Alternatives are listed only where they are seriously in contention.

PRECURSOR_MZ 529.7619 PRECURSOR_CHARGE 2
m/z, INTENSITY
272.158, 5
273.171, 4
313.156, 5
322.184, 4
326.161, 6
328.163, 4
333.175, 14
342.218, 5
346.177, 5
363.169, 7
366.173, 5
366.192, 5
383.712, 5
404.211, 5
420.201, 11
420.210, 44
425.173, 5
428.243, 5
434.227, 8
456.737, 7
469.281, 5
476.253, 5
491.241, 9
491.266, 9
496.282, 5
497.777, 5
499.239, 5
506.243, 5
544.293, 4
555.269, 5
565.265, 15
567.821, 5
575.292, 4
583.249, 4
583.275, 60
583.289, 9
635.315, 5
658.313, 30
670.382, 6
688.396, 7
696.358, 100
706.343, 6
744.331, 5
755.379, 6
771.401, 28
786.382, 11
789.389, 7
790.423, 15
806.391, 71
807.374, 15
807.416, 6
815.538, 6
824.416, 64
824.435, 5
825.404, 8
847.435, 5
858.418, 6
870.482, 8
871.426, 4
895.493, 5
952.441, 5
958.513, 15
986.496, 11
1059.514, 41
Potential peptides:
1) AYQLYSEGK	99%
PTMs: none | Molecular formula: C48H71N11O16 | Monoisotopic mass: 1057.5080 Da | Precursor error: +1.2 ppm | Intensity explained: 38%
Fragment assignments: 696.358 (y6), 824.416 (y7), 583.275 (y5), 420.210 (y4), 565.265 (y5-H2O), 333.175 (y3), 363.169 (b3), 476.253 (b4)

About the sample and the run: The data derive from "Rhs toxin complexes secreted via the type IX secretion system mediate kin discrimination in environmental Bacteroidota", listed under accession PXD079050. Organism: Chryseobacterium nematophagum. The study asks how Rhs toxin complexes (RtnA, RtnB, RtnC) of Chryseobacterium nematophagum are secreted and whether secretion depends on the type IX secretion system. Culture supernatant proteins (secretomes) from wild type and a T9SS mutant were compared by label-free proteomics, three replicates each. Protein digestion was performed with trypsin. MS/MS acquired on timsTOF HT.